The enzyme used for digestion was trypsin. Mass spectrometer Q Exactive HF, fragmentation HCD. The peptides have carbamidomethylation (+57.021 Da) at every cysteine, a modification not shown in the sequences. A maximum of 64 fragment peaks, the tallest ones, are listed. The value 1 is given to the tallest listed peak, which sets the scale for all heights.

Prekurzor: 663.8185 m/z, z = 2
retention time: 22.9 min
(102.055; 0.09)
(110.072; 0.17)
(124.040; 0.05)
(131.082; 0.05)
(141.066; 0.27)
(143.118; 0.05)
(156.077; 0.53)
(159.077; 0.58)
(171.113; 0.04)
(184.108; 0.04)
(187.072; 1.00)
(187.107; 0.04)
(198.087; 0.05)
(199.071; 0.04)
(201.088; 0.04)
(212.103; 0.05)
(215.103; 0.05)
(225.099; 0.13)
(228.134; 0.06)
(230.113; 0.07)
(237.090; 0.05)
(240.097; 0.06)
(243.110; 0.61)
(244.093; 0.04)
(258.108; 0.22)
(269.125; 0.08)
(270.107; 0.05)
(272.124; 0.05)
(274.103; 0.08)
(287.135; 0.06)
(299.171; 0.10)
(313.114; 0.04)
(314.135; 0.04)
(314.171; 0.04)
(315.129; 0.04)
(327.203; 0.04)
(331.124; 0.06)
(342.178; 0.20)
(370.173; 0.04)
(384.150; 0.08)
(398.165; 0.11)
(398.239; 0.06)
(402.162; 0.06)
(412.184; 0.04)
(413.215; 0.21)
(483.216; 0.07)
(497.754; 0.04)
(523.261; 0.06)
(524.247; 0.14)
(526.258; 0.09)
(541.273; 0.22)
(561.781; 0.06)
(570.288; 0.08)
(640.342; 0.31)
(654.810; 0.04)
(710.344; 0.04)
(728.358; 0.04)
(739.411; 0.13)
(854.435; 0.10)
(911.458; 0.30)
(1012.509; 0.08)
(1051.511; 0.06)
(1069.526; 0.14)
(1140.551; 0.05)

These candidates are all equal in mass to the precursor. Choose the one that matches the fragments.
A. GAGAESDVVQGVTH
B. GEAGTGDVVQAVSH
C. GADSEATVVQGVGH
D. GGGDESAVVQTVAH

Final answer: B, GEAGTGDVVQAVSH. Matches (b and y ions) = 6 for A, 14 for B, 3 for C and 1 for D.

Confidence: 99%
Assigned peaks: 187.072 = b2; 243.110 = y2; 159.077 = a2; 156.077 = y1; 640.342 = y6; 911.458 = y9; 258.108 = b3; 541.273 = y5; 413.215 = y4; 342.178 = y3; 110.072 = H immonium; 1069.526 = y11; 524.247 = y5-NH3; 225.099 = y2-H2O; 739.411 = y7; 398.165 = b5-H2O; 854.435 = y8; 299.171 = internal VQA; 102.055 = E immonium; 526.258 = y11-H2O^2+; 1012.509 = y10; 274.103 = internal TGD; 230.113 = a3; 240.097 = b3-H2O; 228.134 = internal VQ; 331.124 = internal GTGD; 561.781 = y12-H2O^2+; 523.261 = y5-H2O; 287.135 = a4; 398.239 = internal VVQA; 1051.511 = y11-H2O; 215.103 = internal DV; 143.118 = internal AV-CO; 272.124 = internal GDV; 201.088 = internal EA; 314.171 = internal DVV; 327.203 = internal VVQ; 315.129 = b4; 187.107 = internal VS; 654.810 = parent-H2O^2+; 497.754 = y10-H2O^2+; 171.113 = internal AV